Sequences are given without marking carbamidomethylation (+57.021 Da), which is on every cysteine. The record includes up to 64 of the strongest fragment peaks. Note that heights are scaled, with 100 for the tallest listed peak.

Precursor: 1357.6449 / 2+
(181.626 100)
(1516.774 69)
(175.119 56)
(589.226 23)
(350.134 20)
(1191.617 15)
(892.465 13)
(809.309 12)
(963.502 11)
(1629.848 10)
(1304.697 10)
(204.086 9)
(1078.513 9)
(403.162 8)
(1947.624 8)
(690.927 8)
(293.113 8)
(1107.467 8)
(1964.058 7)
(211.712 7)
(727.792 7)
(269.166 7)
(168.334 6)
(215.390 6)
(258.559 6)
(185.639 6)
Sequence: [Gln->pyro-Glu]-QQYEGYGFEIPDILDANNLQTFR
Reliability: 99%
Theoretical neutral mass: 2713.2660 Da
Mass error: +3.4 ppm
Matched intensity: 57%
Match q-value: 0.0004
From protein: Translation machinery-associated protein 16 (Tma16, A0A061IN09)
Position in protein: 160-182
Taxon: Cricetulus griseus
Fragment matches:
175.119,y1
293.113,int. YE
350.134,int. YEG
403.162,b3
589.226,b5
809.309,b7
892.465,y7
963.502,y8
1191.617,y10
1304.697,y11
1516.774,y13
1629.848,y14

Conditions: The specimen is from Cricetulus griseus. Conditions of this sample: strain: CHO-K1GS (non-antibody producing); material: cell pellet; medium: CD FortiCHO with 4 mM L-glutamine; treatment: cycloheximide before harvest; dose: 100 µg/ml for 5 min; time: 96 h (exponential phase). Cleaved with trypsin. Setup: Orbitrap Eclipse, HCD.